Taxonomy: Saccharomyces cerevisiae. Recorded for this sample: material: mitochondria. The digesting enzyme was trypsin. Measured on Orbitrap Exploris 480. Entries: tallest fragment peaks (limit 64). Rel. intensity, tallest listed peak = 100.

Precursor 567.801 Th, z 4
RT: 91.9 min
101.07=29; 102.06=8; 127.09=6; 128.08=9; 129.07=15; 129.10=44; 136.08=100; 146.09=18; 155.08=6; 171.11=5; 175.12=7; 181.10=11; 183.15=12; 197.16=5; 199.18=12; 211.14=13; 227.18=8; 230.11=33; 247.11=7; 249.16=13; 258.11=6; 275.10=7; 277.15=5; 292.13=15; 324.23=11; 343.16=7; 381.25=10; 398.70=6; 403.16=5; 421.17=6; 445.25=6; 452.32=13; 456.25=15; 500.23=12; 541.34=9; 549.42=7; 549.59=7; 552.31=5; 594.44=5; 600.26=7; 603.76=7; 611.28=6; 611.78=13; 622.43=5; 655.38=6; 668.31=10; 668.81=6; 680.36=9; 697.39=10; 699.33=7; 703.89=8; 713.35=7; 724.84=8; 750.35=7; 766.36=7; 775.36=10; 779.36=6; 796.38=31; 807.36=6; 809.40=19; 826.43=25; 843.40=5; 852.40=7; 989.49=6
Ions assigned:
y2 230.11
y7 796.38
b4 452.32
internal IPL 324.23
y13^2 775.36
internal PLLG 381.25
b18^3 680.36
Imm-E 102.06
y12^2 724.84
y6 699.33
y14^3 549.59
y15^2 852.40
y13-18^2 766.36
y7-17 779.36
y7^2 398.70
y15-18^2 843.40
b6 622.43
a6 594.44
Rank 1: KIPLLGPTLEDH[+57.0215]TPPEDKPN, 30%